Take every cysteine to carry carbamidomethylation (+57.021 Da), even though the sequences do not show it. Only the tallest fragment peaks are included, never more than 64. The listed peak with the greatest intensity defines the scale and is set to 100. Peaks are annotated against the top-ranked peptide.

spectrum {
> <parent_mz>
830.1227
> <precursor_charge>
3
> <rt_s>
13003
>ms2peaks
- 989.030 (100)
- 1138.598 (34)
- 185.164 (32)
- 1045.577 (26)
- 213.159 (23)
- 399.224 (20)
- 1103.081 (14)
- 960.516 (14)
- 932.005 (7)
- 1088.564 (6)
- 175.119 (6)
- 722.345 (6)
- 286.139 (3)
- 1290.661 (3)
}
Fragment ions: {"175.119": "y1 +R", "932.005": "y16++", "960.516": "y17++ +G", "989.030": "y18++ +G", "1045.577": "y19++ +I", "1103.081": "y20++ +D", "1138.598": "y21++ +A", "213.159": "b2 +LV", "399.224": "b4 +AD", "185.164": "a2", "286.139": "VAD internal"}
Rank 1: LVADIGGGSTEFIIGQRFEPLLR [fairly high]
Modifications: none
Formula: C113H182N30O33
Theoretical neutral mass: 2487.3486 Da
Intensity explained: 95%
Bonds covered: 7 of 22
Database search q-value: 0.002
Taxon: Pseudomonas putida
Order not fixed by the main ion series: L1-V2, G8-L22

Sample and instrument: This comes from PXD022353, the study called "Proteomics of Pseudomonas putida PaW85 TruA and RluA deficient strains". Sampled organism(s): Pseudomonas putida KT2440. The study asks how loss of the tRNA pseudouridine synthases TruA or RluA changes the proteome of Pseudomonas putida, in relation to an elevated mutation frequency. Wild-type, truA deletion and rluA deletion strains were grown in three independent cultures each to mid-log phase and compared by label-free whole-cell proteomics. Sample conditions: strain: PaW85 (KT2440 isogenic); material: whole cells; genotype: truA deletion; medium: M9 glucose + casamino acids; time: mid-log phase. Proteins were cut into peptides with trypsin. Recorded on LTQ Orbitrap XL.